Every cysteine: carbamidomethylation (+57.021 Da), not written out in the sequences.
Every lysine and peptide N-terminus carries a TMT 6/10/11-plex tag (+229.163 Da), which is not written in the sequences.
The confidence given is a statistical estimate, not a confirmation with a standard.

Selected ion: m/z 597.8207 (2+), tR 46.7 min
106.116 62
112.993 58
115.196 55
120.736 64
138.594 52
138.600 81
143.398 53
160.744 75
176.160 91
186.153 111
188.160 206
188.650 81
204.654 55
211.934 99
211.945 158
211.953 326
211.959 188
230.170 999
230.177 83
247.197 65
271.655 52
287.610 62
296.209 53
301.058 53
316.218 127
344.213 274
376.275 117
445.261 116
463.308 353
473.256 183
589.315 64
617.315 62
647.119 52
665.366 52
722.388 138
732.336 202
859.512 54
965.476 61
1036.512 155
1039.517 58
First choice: NEGSDSK - 99%
Modified residues: only the fixed ones; Formula: C43[13C]8H85N11[15N]2O19; Calculated monoisotopic mass: 1193.6294 Da; Observed mass: 1193.627 Da
What each peak is:
106.116 62 unknown
112.993 58 unknown
115.196 55 unknown
120.736 64 unknown
138.594 52 unknown
138.600 81 unknown
143.398 53 unknown
160.744 75 unknown
176.160 91 unknown
186.153 111 unknown
188.160 206 unknown
188.650 81 unknown
204.654 55 unknown
211.934 99 unknown
211.945 158 unknown
211.953 326 unknown
211.959 188 unknown
230.170 999 tag ion
230.177 83 unknown
247.197 65 unknown
271.655 52 unknown
287.610 62 unknown
296.209 53 unknown
301.058 53 unknown
316.218 127 a1+
344.213 274 b1+
376.275 117 y1+
445.261 116 a2+
463.308 353 y2+
473.256 183 b2+
589.315 64 a4+
617.315 62 b4+
647.119 52 unknown
665.366 52 y4+
722.388 138 y5+
732.336 202 b5+
859.512 54 unknown
965.476 61 unknown
1036.512 155 unknown
1039.517 58 unknown

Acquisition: Source species: Drosophila melanogaster. Sample details: material: whole embryos; time: 3-5 h after egg laying (post-MZT); extract: iPOND streptavidin pull-down of EdU-labelled nascent chromatin; multiplexed conditions: EdU pulse and thymidine chase replicates. The protein sample was treated with trypsin for digestion. Fragmentation used: HCD.